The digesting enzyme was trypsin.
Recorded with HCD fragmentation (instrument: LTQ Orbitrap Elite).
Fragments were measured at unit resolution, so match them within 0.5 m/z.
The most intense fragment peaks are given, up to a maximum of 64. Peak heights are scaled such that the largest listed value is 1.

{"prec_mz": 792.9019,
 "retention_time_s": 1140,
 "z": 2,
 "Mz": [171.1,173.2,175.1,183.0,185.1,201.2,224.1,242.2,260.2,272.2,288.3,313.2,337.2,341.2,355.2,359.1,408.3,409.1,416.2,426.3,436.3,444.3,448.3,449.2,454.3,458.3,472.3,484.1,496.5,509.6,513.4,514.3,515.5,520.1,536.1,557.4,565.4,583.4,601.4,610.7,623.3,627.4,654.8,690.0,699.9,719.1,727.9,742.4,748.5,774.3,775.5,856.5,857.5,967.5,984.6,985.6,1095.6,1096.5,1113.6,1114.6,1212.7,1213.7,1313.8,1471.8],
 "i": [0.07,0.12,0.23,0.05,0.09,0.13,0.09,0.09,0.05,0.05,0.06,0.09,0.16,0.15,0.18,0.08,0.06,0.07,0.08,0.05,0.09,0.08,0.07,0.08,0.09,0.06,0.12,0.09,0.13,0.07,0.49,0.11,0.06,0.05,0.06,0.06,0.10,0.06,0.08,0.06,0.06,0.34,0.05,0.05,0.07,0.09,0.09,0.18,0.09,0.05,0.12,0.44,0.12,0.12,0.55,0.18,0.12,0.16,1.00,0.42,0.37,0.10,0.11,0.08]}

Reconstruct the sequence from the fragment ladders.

The precursor ion (m/z 792.9019, charge 2+) has a neutral mass of 1583.789 Da.

y fragments, read from the C-terminus, starting with one water and one proton (19.018):
y1 175.1: +156.1 = R
y2 288.3: +113.2 = L/I
y3 416.2: +127.9 = K/Q
y4 513.4: +97.2 = P
y5 627.4: +114.0 = N
y6 742.4: +115.0 = D
y7 856.5: +114.1 = N
y8 984.6: +128.1 = K/Q
y9 1113.6: +129.0 = E
y10 1212.7: +99.1 = V
y11 1313.8: +101.1 = T
y13 1471.8: +158.0 = a gap that fits A + S, or G + T (order open)
Difference between MH+ and the last y ion: 113.0 = L/I

b series from the N-terminal end, starting value H+ (1.007):
b2 171.1: +170.1 = a gap that fits A + V, or G + L/I (order open)
b3 272.2: +101.1 = T
b5 472.3: +200.1 = a gap that fits A + E, or C + P, or L/I + S, or T + V (order open)
b6 601.4: +129.1 = E

Joining the ladders at b 171.1 and y 1471.8: 57.1 = G

Match: IGTTVEQNDNPQIR, calculated mass 1583.790 Da. The ladders do not distinguish L from I or K from Q.

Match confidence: firm, 99%
Peak annotations: 175.1 [y1+] | 288.3 [y2+] | 416.2 [y3+] | 513.4 [y4+] | 627.4 [y5+] | 742.4 [y6+] | 856.5 [y7+] | 984.6 [y8+] | 1113.6 [y9+] | 557.4 [y9++] | 1212.7 [y10+] | 1313.8 [y11+] | 1471.8 [y13+] | 171.1 [b2+] | 272.2 [b3+] | 472.3 [b5+] | 601.4 [b6+] | 967.5 [y8-NH3+] | 1095.6 [y9-H2O+] | 1096.5 [y9-NH3+] | 355.2 [b4-H2O+] | 454.3 [b5-H2O+] | 583.4 [b6-H2O+] | 444.3 [a5+] | 514.3 [y4+ M+1] | 857.5 [y7+ M+1] | 985.6 [y8+ M+1] | 1114.6 [y9+ M+1] | 1213.7 [y10+ M+1]